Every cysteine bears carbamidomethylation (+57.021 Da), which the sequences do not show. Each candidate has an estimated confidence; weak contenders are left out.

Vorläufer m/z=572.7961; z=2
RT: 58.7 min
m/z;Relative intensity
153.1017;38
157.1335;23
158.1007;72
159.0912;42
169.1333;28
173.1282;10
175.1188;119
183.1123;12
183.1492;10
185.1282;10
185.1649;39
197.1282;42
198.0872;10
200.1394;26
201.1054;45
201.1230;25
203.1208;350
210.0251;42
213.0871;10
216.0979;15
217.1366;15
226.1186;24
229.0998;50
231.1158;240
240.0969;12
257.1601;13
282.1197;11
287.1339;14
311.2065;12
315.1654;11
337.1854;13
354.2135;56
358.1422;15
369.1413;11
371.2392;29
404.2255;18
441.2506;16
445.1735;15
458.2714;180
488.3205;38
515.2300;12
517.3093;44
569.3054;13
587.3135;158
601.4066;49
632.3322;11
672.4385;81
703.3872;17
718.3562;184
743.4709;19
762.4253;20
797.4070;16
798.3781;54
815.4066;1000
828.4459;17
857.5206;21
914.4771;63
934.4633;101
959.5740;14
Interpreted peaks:
* 175.1188 = y1 +R
* 371.2392 = y3 +PV
* 458.2714 = y4 +S
* 587.3135 = y5 +E
* 718.3562 = y6 +M
* 815.4066 = y7 +P
* 914.4771 = y8 +V
* 231.1158 = b2 +MV
* 257.1601 = y2-NH3
* 354.2135 = y3-NH3
* 569.3054 = y5-H2O
* 798.3781 = y7-NH3
* 203.1208 = a2
* 169.1333 = internal-VP-CO
* 197.1282 = internal-VP
* 201.1054 = internal-PM-CO
* 229.0998 = internal-PM
* 358.1422 = internal-PME
* 445.1735 = internal-PMES
Possible peptides:
1. MVVPMESPVR	confident, 99%
Monoisotopic mass: 1143.5780 Da; Precursor error: -0.3 ppm; Bonds covered: 7 of 9; Order taken from the database: M1-V2, P8-V9
Probable second peptide in the scan: LATNAAITVLR (2+), giving b2 185.1282, y4 488.3205, y5 601.4066, y6 672.4385, y7 743.4709, y8 857.5206

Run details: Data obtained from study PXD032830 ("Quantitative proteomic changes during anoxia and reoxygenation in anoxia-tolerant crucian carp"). The sample: organism: Carassius carassius. Digestion enzyme: trypsin. Spectra were acquired on Q Exactive.